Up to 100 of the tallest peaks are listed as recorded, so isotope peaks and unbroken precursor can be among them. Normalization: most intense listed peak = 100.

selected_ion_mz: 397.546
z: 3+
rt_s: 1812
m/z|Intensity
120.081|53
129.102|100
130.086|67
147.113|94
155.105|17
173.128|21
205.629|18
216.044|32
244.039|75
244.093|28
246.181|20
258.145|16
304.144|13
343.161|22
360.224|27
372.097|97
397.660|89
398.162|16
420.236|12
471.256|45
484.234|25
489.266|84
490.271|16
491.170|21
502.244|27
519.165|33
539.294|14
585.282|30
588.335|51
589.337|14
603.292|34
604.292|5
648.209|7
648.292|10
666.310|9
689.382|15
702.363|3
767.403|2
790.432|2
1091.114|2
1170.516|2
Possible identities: {"M[+15.9949]RPTTVENVK": "very strong"}
PTMs: oxidation on M1; Molecular formula: C49H87N15O17S; Calculated monoisotopic mass: 1189.6125 Da; Bond coverage: 8 of 9; Organism: Homo sapiens; Measured neutral mass: 1189.616 Da; Order taken from the database: M1-R2
Peak identities: y1-H2O at 129.102, y1-NH3 at 130.086, y1 at 147.113, int. EN at 244.093, y2 at 246.181, b2 at 304.144, int. VEN at 343.161, y3 at 360.224, y4-H2O at 471.256, b4-H2O at 484.234, y4 at 489.266, y4+i at 490.271, b4 at 502.244, b5-CH4SO at 539.294, b5-H2O at 585.282, y5 at 588.335, y5+i at 589.337, b5 at 603.292, b5+i at 604.292, y6 at 689.382, b6 at 702.363, b7-CH4SO at 767.403, y7 at 790.432

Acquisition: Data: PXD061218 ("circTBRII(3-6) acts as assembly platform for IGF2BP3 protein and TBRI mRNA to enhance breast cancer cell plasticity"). The sample material stems from Homo sapiens. Recorded for this sample: strain: MDA-MB-231; material: cell lysate; extract: RNA pull-down with biotinylated antisense probe, on-bead tryptic digest. Enzyme: trypsin. Acquired on Orbitrap Exploris 480 with HCD.